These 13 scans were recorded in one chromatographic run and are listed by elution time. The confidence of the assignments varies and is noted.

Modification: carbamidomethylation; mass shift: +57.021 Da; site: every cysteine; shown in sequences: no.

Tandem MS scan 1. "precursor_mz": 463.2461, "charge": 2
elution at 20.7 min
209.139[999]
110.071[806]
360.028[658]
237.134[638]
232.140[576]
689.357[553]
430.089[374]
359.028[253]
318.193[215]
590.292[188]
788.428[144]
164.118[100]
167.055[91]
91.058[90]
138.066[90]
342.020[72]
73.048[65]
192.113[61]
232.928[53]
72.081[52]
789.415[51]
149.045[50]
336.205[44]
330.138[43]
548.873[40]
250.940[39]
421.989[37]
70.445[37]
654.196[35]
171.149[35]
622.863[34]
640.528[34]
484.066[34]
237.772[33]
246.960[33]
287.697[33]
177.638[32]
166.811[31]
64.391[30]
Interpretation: HVVSGVDGR, very strong, 99%
Fragment annotation: 72.081 immonium V | 110.071 immonium H | 209.139 a2+ | 232.140 y2+ | 237.134 b2+ | 318.193 b3-H2O+ | 330.138 y3-NH3+ | 336.205 b3+ | 590.292 y6+ | 689.357 y7+ | 788.428 y8+

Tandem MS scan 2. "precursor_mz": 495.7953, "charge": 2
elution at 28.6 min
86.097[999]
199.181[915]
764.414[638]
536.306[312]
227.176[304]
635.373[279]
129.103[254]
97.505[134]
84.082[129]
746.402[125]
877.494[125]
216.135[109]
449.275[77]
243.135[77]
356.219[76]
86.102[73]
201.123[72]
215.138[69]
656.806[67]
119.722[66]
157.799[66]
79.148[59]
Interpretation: LLEVSSKSK, very strong, 99%
Fragment annotation: 84.082 immonium K-NH3 | 86.097 immonium L/I | 129.103 y1-H2O+ | 199.181 a2+ | 215.138 int LE-CO | 216.135 y2-H2O+ | 227.176 b2+ | 243.135 int LE | 356.219 b3+ | 449.275 y4+ | 536.306 y5+ | 635.373 y6+ | 746.402 y7-H2O+ | 764.414 y7+ | 877.494 y8+

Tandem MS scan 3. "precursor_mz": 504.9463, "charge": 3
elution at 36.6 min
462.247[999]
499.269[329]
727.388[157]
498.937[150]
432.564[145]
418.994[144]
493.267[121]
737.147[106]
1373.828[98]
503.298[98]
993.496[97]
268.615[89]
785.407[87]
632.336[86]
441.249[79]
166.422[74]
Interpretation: RRPQLTEEERAK, weak, 60%
Fragment annotation: 441.249 b7++ | 498.937 parent-H2O+++ | 499.269 parent-NH3+++ | 503.298 y4+ | 632.336 y5+ | 993.496 b8-NH3+

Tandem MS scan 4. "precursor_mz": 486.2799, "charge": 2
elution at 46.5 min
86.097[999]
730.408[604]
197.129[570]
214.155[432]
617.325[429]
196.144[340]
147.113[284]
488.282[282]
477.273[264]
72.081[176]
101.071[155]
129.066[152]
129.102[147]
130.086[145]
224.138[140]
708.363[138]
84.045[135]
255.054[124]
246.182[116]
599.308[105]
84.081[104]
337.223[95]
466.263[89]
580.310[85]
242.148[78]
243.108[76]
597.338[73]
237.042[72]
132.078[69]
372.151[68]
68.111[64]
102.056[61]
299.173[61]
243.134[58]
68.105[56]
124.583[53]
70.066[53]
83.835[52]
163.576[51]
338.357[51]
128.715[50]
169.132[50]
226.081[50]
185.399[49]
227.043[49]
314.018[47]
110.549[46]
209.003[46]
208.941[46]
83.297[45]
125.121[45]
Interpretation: QILENQVK, very strong, 99%
Fragment annotation: 72.081 immonium V | 84.045 immonium E-H2O | 84.081 immonium K-NH3 | 86.097 immonium L/I | 101.071 a1+ | 102.056 immonium E | 129.102 y1-H2O+ | 130.086 y1-NH3+ | 147.113 y1+ | 214.155 a2+ | 224.138 b2-H2O+ | 242.148 b2+ | 243.108 int NQ | 243.134 int LE | 246.182 y2+ | 337.223 b3-H2O+ | 372.151 int ENQ | 466.263 b4-H2O+ | 477.273 parent-H2O++ | 488.282 y4+ | 580.310 b5-H2O+ | 599.308 y5-H2O+ | 617.325 y5+ | 708.363 b6-H2O+ | 730.408 y6+

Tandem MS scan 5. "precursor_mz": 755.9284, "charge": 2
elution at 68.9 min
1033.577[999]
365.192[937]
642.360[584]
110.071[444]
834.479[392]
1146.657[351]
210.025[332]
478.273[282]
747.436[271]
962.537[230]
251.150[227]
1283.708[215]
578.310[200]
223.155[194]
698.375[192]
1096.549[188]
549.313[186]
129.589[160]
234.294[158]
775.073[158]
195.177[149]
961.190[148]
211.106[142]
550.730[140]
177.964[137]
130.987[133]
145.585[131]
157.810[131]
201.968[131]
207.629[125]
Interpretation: VQHLAQSPFSLRK, strong, 90%
Fragment annotation: 110.071 immonium H | 211.106 b2-NH3+ | 223.155 int HL-CO | 251.150 int HL | 365.192 b3+ | 478.273 b4+ | 549.313 b5+ | 642.360 y11++ | 834.479 y7+ | 962.537 y8+ | 1033.577 y9+ | 1146.657 y10+ | 1283.708 y11+

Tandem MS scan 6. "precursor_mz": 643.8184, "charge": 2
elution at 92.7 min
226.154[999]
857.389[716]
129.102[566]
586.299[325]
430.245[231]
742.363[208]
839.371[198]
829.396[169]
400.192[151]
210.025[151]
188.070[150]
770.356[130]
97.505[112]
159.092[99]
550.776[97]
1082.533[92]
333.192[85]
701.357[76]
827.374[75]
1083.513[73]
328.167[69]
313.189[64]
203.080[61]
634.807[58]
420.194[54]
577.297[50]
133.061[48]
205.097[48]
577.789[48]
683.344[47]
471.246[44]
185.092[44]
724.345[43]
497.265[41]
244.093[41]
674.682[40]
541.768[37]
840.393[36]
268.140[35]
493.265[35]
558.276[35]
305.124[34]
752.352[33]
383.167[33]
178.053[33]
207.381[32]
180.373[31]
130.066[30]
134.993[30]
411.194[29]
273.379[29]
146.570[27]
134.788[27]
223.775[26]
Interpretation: DQRWPSSPKW, very strong, 99%
Fragment annotation: 159.092 immonium W | 185.092 int PS | 205.097 y1+ | 226.154 int PK | 244.093 b2+ | 333.192 y2+ | 383.167 b3-NH3+ | 400.192 b3+ | 420.194 b7-H2O++ | 430.245 y3+ | 471.246 int QRW | 541.768 b9++ | 577.297 y9-H2O++ | 577.789 y9-NH3++ | 586.299 y9++ | 634.807 parent-H2O++ | 683.344 y6-H2O+ | 701.357 y6+ | 742.363 a6+ | 752.352 b6-H2O+ | 770.356 b6+ | 829.396 a7+ | 839.371 b7-H2O+ | 857.389 b7+ | 1082.533 b9+

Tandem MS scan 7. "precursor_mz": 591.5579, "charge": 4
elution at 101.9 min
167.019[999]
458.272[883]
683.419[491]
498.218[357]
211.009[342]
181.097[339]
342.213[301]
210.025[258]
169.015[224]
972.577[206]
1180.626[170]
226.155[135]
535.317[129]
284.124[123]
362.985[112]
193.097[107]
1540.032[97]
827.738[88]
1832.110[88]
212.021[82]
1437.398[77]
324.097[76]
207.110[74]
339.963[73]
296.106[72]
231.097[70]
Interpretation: YCTELKFLQPGEVDPKPVSR, weak, 60%
Fragment annotation: 284.124 int PGE | 296.106 a2+ | 324.097 b2+ | 342.213 y6++ | 458.272 y4+ | 498.218 int PGEVD | 683.419 y6+ | 1180.626 y11+

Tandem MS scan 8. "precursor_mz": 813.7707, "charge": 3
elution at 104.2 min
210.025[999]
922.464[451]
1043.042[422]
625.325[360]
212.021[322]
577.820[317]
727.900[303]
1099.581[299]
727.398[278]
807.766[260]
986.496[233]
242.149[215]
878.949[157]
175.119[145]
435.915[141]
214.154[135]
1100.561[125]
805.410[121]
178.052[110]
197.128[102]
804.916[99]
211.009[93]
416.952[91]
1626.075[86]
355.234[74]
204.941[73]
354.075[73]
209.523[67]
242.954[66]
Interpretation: QLILQSEGEAQAEVNRAEGLKR, strong, 90%
Fragment annotation: 175.119 y1+ | 214.154 a2+ | 242.149 b2+ | 355.234 b3+ | 577.820 y10-NH3++ | 807.766 parent-H2O+++ | 878.949 y16++ | 922.464 y17++ | 986.496 y18++ | 1043.042 y19++ | 1099.581 y20++

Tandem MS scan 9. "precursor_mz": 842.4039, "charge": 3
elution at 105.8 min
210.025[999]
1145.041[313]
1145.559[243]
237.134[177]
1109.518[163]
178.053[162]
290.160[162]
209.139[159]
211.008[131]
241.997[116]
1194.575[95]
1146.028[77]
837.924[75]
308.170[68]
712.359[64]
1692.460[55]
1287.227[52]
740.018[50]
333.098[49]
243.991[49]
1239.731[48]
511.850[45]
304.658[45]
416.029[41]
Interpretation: HVAPSDEDVAEMLTADREVPTSR, weak, 60%
Fragment annotation: 209.139 a2+ | 237.134 b2+ | 290.160 b3-H2O+ | 308.170 b3+ | 740.018 y20+++ | 837.924 y15++ | 1109.518 y20++ | 1145.041 y21++ | 1194.575 y22++

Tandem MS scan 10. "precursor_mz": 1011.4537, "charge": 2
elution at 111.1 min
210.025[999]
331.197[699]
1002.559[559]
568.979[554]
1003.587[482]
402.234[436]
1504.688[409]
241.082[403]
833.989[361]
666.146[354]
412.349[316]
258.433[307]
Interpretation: EMQEEEEDPFGVVTAPSK, weak, 60%
Fragment annotation: 331.197 y3+ | 402.234 y4+ | 1002.559 y10+ | 1504.688 y14+

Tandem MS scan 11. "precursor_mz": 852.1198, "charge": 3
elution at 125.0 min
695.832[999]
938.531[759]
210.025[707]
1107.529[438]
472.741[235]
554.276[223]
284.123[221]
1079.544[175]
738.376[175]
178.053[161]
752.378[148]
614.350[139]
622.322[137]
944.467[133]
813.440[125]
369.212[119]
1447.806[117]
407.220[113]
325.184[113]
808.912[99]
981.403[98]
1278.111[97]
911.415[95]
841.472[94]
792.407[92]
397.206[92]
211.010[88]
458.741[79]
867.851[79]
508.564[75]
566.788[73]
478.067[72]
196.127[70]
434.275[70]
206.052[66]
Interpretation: FLTRTGHMYPADILPLNPEAVAK, strong, 90%
Fragment annotation: 284.123 int PAD | 325.184 int PLN | 397.206 int PADI | 407.220 b7++ | 472.741 b8++ | 554.276 b9++ | 614.350 y6+ | 622.322 int PLNPEA | 695.832 b12++ | 752.378 b13++ | 808.912 b14++ | 813.440 b7+ | 841.472 y8+ | 938.531 y9+ | 944.467 b8+ | 1079.544 a9+ | 1107.529 b9+ | 1447.806 y14+

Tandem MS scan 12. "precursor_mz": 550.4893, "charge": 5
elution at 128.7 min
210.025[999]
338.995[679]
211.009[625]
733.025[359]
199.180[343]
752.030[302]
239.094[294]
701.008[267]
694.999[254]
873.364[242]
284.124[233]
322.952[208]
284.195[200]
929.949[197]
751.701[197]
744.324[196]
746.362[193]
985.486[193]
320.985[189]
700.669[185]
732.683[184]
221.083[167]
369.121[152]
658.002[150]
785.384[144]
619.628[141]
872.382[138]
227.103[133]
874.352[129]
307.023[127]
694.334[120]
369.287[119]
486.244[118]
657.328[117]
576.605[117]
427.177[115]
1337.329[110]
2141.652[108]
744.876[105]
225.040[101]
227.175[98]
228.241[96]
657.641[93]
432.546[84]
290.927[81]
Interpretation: ILGLVGPELEALREEEKQEESSHR, strong, 90%
Fragment annotation: 199.180 a2+ | 227.175 b2+ | 284.124 int GPE | 284.195 b3+ | 486.244 y4+ | 576.605 y14+++ | 619.628 y15+++ | 657.328 y16+++ | 732.683 y18+++ | 744.324 y6+ | 751.701 y19+++ | 752.030 y19+++ isotope | 872.382 y7+ | 985.486 y16++

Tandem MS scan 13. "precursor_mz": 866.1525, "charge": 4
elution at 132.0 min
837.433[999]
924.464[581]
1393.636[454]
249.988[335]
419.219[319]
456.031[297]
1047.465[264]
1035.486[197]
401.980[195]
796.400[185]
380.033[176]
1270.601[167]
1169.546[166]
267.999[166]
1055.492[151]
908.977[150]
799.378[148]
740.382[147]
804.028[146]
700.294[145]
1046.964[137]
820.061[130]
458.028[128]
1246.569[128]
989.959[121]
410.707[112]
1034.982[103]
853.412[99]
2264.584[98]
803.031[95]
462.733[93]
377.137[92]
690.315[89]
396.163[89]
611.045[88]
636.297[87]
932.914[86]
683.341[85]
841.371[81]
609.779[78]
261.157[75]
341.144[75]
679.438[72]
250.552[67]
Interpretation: AMEKEREWWFPNEMLDVTNMSPGSNHGLR, strong, 90%
Fragment annotation: 341.144 int PNE | 396.163 int GSNH | 410.707 y8-NH3++ | 419.219 y8++ | 462.733 y9++ | 690.315 y19+++ | 700.294 int PNEMLD | 740.382 y7+ | 799.378 y15++ | 803.031 b19+++ | 837.433 y8+ | 924.464 y9+ | 932.914 b14++ | 1034.982 y19++ | 1035.486 y19++ isotope | 1046.964 b16++ | 1047.465 b16++ isotope | 1055.492 y10+ | 1169.546 y11+ | 1246.569 b9+ | 1270.601 y12+ | 1393.636 b10+

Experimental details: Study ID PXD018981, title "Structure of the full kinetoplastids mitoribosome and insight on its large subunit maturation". The study covers Leishmania tarentolae and Trypanosoma cruzi cruzi. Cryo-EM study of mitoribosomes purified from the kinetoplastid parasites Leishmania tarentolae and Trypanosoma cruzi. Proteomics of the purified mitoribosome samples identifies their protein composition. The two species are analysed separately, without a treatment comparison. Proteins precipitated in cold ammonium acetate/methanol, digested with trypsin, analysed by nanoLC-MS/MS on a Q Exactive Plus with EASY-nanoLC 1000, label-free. Protein digestion was performed with trypsin.